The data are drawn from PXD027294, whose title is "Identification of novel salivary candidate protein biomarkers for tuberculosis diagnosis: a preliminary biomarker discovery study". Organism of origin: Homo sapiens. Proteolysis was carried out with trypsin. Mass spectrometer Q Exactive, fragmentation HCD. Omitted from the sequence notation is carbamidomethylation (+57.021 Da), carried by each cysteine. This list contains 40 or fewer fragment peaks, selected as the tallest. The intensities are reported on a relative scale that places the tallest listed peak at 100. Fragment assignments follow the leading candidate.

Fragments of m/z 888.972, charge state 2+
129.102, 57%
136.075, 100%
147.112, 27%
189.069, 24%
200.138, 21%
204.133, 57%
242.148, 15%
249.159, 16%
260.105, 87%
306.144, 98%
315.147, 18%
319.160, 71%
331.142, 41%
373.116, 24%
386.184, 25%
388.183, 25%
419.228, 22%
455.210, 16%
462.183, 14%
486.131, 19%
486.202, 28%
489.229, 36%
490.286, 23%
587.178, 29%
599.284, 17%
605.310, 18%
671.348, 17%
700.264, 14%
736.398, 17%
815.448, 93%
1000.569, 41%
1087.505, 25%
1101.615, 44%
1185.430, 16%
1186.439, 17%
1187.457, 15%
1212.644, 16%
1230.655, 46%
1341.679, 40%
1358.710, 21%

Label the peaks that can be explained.
147.112: y1+
490.286: y4+
605.310: y5+
815.448: y7+
1000.569: y9+
1101.615: y10+
1230.655: y11+
1358.710: y12+
736.398: y13++
306.144: b3+
419.228: b4+
129.102: y1-H2O+
1212.644: y11-H2O+
1341.679: y12-NH3+
671.348: y12-NH3++
242.148: int. LQ
455.210: int. PLDE
136.075: Imm-Y

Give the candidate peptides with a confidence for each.
AAYLQETGKPLDETLK
Certainty: secure, 99%

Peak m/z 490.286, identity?
m/z 490.286 = y4+; the last 4 residues (ETLK), charge 1+.

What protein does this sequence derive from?
Annexin A1 (ANXA1, P04083), residues 82 to 97.

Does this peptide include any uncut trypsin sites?
Missed sites: 0.

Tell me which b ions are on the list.
b3 and b4.